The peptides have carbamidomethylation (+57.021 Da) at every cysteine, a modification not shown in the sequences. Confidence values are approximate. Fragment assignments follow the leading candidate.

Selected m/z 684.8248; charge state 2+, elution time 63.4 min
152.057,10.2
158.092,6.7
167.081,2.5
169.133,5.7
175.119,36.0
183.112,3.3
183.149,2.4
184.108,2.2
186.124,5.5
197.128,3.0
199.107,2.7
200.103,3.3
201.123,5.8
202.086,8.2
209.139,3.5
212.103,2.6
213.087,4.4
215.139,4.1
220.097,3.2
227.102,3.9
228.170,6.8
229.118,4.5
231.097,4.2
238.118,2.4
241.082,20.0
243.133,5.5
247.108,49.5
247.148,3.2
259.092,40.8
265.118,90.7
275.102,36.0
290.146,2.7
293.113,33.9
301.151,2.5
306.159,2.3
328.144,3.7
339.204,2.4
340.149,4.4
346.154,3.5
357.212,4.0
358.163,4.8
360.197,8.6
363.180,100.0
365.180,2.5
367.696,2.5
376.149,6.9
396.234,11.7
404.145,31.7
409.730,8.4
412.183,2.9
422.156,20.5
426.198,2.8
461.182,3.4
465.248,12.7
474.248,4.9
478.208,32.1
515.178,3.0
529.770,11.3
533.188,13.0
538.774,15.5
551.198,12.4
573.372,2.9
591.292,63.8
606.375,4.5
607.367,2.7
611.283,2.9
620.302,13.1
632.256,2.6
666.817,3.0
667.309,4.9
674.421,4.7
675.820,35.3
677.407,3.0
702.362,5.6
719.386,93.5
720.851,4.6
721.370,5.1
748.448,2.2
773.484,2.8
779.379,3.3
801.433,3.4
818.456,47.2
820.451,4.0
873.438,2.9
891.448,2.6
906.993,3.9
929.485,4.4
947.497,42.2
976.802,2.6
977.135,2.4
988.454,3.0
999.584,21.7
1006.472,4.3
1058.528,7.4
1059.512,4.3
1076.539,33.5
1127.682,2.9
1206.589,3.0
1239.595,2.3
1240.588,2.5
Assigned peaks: 175.119 is y1 +R | 306.159 is y2 +M | 363.180 is y3 +G | 478.208 is y4 +D | 591.292 is y5 +L | 719.386 is y6 +K | 360.197 is y6^2+ | 818.456 is y7 +V | 409.730 is y7^2+ | 947.497 is y8 +E | 474.248 is y8^2+ | 1076.539 is y9 +E | 538.774 is y9^2+ | 1239.595 is y10 +Y | 620.302 is y10^2+ | 293.113 is b2 +EY | 422.156 is b3 +E | 551.198 is b4 +E | 891.448 is b7 +VKL | 1006.472 is b8 +D | 158.092 is y1-NH3 | 346.154 is y3-NH3 | 461.182 is y4-NH3 | 702.362 is y6-NH3 | 801.433 is y7-NH3 | 929.485 is y8-H2O | 465.248 is y8-H2O^2+ | 1058.528 is y9-H2O | 1059.512 is y9-NH3 | 529.770 is y9-H2O^2+ | 275.102 is b2-H2O | 404.145 is b3-H2O | 533.188 is b4-H2O | 632.256 is b5-H2O | 873.438 is b7-H2O | 988.454 is b8-H2O | 265.118 is a2 | 675.820 is parent-H2O^2+ | 201.123 is internal EV-CO | 228.170 is internal VK | 229.118 is internal EV | 231.097 is internal EE-CO | 241.082 is internal EE-H2O | 259.092 is internal EE | 339.204 is internal EVK-H2O | 340.149 is internal EEV-H2O | 357.212 is internal EVK | 358.163 is internal EEV | 1240.588 is y10 iso1
What it could be:
* EYEEVKLDGMR - 99%
PTMs: none
Molecular formula: C58H93N15O21S
Explained intensity: 79%
Bond coverage: 10 of 10
Precursor neutral mass: 1367.635 Da
Order not fixed by the main ion series: none

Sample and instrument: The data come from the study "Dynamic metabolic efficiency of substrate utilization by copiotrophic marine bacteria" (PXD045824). Species listed for the study: Alteromonas macleodii and Ruegeria pomeroyi DSS-3. Proteolysis was carried out with trypsin. Source instrument: Orbitrap Fusion.